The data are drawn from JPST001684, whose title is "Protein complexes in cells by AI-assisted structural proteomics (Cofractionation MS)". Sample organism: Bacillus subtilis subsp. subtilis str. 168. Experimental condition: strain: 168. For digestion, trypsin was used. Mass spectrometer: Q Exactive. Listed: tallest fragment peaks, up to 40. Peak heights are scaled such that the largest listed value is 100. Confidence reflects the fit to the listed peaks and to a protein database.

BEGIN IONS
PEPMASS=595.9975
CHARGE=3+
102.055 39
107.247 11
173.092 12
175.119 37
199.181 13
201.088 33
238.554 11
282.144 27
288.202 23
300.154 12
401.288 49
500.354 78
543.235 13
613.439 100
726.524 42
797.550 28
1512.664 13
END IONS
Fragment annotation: y1 (175.119), y2 (288.202), y3 (401.288), y4 (500.354), y5 (613.439), y6 (726.524), y7 (797.550), b2 (201.088), b3 (300.154), b3-H2O (282.144), a1 (102.055), a2 (173.092)
Hits:
#1 EAVEMAAASEALIVLLR (50%)
#2 EAVEMAAASEAIIVLLR (50%)
The sequence fits with Ile and with Leu.
Precursor neutral mass: 1784.971 Da